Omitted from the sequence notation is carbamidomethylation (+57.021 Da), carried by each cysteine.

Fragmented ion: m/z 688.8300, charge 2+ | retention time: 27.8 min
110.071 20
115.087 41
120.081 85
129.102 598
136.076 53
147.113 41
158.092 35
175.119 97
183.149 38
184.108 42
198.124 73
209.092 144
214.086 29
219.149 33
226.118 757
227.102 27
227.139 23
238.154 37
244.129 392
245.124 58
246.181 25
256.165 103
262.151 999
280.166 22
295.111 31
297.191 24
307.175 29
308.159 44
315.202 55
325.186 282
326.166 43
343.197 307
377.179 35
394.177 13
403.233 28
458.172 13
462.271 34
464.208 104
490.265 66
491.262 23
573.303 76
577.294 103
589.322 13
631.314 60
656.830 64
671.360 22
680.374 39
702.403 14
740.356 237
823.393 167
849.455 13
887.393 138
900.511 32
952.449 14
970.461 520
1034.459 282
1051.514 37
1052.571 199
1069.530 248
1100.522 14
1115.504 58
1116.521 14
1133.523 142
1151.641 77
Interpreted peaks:
  175.119 y1+
  262.151 y2+
  377.179 y3+
  464.208 y4+
  577.294 y5+
  740.356 y6+
  887.393 y7+
  1034.459 y8+
  1133.523 y9+
  631.314 y10++
  244.129 b2+
  343.197 b3+
  490.265 b4+
  1115.504 b9+
  158.092 y1-NH3+
  245.124 y2-NH3+
  823.393 y7-CH4SO+
  970.461 y8-CH4SO+
  1069.530 y9-CH4SO+
  226.118 b2-H2O+
  227.102 b2-NH3+
  325.186 b3-H2O+
  573.303 b5-CH4SO+
  849.455 b7-CH4SO+
  1051.514 b9-CH4SO+
  315.202 a3+
  462.271 a4+
  656.830 precursor-CH4SO++
  295.111 internal FM(ox)
  394.177 internal VFM(ox)
  458.172 internal FM(ox)Y
  120.081 immonium F
  136.076 immonium Y
Candidates, best first:
1. DKVFM(ox)YLSDSR: 99%
Elemental formula: C60H93N15O20S; Mass error: +0.9 ppm; Bonds covered: 10 of 10; Species: Homo sapiens; Precursor neutral mass: 1375.645 Da

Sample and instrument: The sample was taken from Homo sapiens. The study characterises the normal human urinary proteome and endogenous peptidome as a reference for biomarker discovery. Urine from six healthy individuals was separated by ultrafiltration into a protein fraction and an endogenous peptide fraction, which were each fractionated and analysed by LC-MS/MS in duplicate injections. Fragment ions were generated by HCD.